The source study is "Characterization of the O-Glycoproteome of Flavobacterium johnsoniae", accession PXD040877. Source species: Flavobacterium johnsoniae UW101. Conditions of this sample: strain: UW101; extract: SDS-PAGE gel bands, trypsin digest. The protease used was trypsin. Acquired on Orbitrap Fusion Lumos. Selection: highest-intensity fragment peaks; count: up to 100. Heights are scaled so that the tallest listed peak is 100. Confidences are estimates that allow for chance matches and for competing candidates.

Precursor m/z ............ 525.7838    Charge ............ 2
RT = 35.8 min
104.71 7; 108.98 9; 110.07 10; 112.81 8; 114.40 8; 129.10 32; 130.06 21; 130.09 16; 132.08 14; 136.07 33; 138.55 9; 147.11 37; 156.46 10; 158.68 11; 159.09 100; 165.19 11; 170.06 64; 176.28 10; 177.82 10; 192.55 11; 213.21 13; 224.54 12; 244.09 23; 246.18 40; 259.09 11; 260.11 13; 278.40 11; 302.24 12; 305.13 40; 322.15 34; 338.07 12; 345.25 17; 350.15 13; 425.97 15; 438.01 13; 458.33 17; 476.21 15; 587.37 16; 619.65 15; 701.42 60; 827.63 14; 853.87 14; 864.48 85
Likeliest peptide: WYNELVVK - high
Formula: C51H75N11O13
Precursor error: -1.5 ppm
Share of listed intensity explained: 55%
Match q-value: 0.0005
From protein: Proline--tRNA ligase (proS, A5FA31)
Position in protein: 15-22
Fragment ions: y1 147.11, y2 246.18, y3 345.25, y4 458.33, y5 587.37, y6 701.42, y7 864.48, b2 350.15, y1-H2O 129.10, y1-NH3 130.09, a2 322.15, internal NE 244.09, Imm-Y 136.07, Imm-W 159.09